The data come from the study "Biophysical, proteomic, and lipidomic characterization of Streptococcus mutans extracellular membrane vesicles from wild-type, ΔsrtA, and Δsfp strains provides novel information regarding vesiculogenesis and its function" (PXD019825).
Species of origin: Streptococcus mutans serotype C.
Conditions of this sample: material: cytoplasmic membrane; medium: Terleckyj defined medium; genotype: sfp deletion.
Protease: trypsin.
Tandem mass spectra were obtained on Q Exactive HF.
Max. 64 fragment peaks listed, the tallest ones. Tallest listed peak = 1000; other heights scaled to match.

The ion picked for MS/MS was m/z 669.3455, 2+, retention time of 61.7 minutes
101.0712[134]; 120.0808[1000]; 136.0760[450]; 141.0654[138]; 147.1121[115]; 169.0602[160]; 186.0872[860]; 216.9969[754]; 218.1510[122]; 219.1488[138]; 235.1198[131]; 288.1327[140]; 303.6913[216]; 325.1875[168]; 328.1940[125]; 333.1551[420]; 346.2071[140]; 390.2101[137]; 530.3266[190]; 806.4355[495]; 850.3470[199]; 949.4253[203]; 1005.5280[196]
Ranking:
#1 ANFAQFEAIQAK (confidence 0.99)
Molecular formula: C61H92N16O18
Monoisotopic mass: 1336.6776 Da
Mass error: -0.8 ppm
Explained intensity: 60%
Cleavages seen: 7 of 11
Protein's organism: Streptococcus mutans
Observed mass: 1336.676 Da
Residues whose order the peaks leave open: A1-N2, A4-Q5, F6-E7, A8-I9
Fragment assignments: [(101.07, "imm. Q"), (120.08, "imm. F"), (147.11, "y_1+"), (169.06, "b_2-NH3+"), (186.09, "b_2+"), (218.15, "y_2+"), (328.19, "y_3-H2O+"), (333.16, "b_3+"), (346.21, "y_3+"), (530.33, "y_5+"), (806.44, "y_7+"), (1005.53, "y_9+")]